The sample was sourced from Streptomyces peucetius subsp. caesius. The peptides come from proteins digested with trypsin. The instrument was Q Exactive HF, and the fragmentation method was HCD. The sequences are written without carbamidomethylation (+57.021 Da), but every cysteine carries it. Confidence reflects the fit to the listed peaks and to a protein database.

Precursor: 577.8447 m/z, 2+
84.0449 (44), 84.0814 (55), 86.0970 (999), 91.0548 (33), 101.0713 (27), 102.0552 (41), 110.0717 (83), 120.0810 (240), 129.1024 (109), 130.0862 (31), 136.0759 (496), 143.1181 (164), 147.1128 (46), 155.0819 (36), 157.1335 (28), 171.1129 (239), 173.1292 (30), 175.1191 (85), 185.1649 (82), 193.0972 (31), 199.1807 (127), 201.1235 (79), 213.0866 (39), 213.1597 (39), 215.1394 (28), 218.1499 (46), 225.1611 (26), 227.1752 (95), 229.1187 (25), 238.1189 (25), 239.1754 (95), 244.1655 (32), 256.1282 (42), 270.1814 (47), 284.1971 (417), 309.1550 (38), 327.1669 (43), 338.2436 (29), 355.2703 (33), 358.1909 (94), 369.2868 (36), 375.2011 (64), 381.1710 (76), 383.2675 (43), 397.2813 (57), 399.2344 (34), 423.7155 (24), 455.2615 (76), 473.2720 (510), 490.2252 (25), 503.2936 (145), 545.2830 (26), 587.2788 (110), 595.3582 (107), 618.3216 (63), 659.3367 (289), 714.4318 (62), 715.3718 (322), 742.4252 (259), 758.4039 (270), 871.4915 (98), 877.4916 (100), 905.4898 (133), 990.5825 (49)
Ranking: {"GLLLVGEPGTAK": "very strong"}
Mods: none | Formula: C52H91N13O16 | Monoisotopic mass: 1153.6707 Da | Precursor error: +3.6 ppm | Cleavages seen: 7 of 11 | Stretches of unproven order: G1-L2, G6-E7, P8-T10
Marked peaks: immonium E-18 at 84.0449 | immonium K-17 at 84.0814 | immonium L/I at 86.0970 | immonium E at 102.0552 | y1-18 at 129.1024 | y1-17 at 130.0862 | a2 at 143.1181 | y1 at 147.1128 | PG internal at 155.0819 | b2 at 171.1129 | LV-28 internal at 185.1649 | LL-28 internal at 199.1807 | y2-17 at 201.1235 | LV internal at 213.1597 | y2 at 218.1499 | LL internal at 227.1752 | PGT-18 internal at 238.1189 | PGT internal at 256.1282 | LVG internal at 270.1814 | b3 at 284.1971 | PGTA internal at 327.1669 | a4 at 369.2868 | LLVG internal at 383.2675 | b4 at 397.2813 | y5-18 at 455.2615 | y5 at 473.2720 | y7 at 659.3367 | y8 at 758.4039 | y9 at 871.4915
Another precursor seems to contribute: RLEPVFYIPDAERK (3+, m/z 578.32): b3 at 399.2344 | y4 at 503.2936 | b5 at 595.3582 | y5 at 618.3216 | y6 at 715.3718 | b6 at 742.4252 | b7 at 905.4898